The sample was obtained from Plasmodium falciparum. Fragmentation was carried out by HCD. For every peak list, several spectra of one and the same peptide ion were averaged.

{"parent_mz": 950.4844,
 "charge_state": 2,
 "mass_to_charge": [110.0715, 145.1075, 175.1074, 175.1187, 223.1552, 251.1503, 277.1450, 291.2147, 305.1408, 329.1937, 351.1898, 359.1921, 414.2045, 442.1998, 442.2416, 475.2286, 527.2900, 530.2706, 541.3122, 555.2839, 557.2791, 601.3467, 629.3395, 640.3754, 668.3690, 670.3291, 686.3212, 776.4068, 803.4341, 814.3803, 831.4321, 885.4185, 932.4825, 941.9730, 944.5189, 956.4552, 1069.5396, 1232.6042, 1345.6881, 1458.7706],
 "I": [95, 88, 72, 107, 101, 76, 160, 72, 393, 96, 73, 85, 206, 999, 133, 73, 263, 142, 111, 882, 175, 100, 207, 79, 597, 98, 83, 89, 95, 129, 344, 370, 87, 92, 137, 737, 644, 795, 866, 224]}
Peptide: [iTRAQ4plex]-C[Carbamidomethyl]HILYIAAQENNGPR
Reliability: confident
Molecular formula: C79[13C]3H130N25[15N]O24S; Bonds covered: 12 of 14
Fragment assignments: 175.1187 [y1] | 329.1937 [y3] | 557.2791 [y5] | 686.3212 [y6] | 814.3803 [y7] | 885.4185 [y8] | 956.4552 [y9] | 1069.5396 [y10] | 1232.6042 [y11] | 1345.6881 [y12] | 1458.7706 [y13] | 305.1408 [b1] | 442.1998 [b2] | 555.2839 [b3] | 668.3690 [b4] | 831.4321 [b5] | 944.5189 [b6] | 277.1450 [a1] | 414.2045 [a2] | 527.2900 [a3] | 640.3754 [a4] | 803.4341 [a5] | 941.9730 [precursor-NH3^2+] | 223.1552 [int. HI-CO] | 251.1503 [int. HI] | 110.0715 [H immonium] | 145.1075 [whole tag]